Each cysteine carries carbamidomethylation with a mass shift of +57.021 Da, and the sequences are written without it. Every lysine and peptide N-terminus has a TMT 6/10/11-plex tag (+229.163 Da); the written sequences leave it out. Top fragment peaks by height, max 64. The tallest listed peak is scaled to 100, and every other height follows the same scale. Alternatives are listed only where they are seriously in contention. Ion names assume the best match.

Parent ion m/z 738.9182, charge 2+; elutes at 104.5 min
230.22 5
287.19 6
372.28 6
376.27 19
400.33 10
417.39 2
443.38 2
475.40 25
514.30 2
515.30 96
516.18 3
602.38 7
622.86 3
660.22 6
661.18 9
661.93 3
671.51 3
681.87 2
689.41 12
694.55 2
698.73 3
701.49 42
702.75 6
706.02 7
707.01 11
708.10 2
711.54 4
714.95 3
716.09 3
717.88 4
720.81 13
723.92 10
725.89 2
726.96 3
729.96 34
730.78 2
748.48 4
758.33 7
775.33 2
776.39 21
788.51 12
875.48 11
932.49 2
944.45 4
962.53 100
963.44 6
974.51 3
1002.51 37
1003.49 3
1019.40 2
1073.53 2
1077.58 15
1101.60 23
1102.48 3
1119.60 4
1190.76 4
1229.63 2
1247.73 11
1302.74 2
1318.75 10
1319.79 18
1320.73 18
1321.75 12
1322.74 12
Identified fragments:
376.27 y1 +K
475.40 y2 +V
701.49 y4 +PE
788.51 y5 +S
875.48 y6 +S
962.53 y7 +S
1077.58 y8 +D
1190.76 y9 +I
287.19 b1 +G
400.33 b2 +I
515.30 b3 +D
602.38 b4 +S
689.41 b5 +S
776.39 b6 +S
1002.51 b8 +PE
1101.60 b9 +V
944.45 y7-H2O
671.51 b5-H2O
758.33 b6-H2O
372.28 a2
748.48 a6
974.51 a8
729.96 p-H2O^2+
516.18 b3 isotope
963.44 y7 isotope
1003.49 b8 isotope
1102.48 b9 isotope
Putative peptide: GIDSSSPEVK
Match confidence: very high, 99%
Formula: C58[13C]8H111N13[15N]2O22 | Precursor mass error: -1.3 ppm | Intensity explained: 71% | Bond coverage: 8 of 9 | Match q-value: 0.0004 | Taxon: Rattus norvegicus | Neutral mass: 1475.822 Da | Specificity: one end was not made by the enzyme

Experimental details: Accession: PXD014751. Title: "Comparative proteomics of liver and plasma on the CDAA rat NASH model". Taxon: Rattus norvegicus. Recorded for this sample: strain: Han Wistar (RjHan:WI); time: 12 weeks on diet; diet: CDAA and CSAA animals mixed in one TMT plex. The peptides come from proteins digested with trypsin. Spectra were acquired by CID fragmentation; the instrument was Orbitrap Fusion Lumos. Low-resolution MS/MS; allow 0.5 m/z on fragment masses.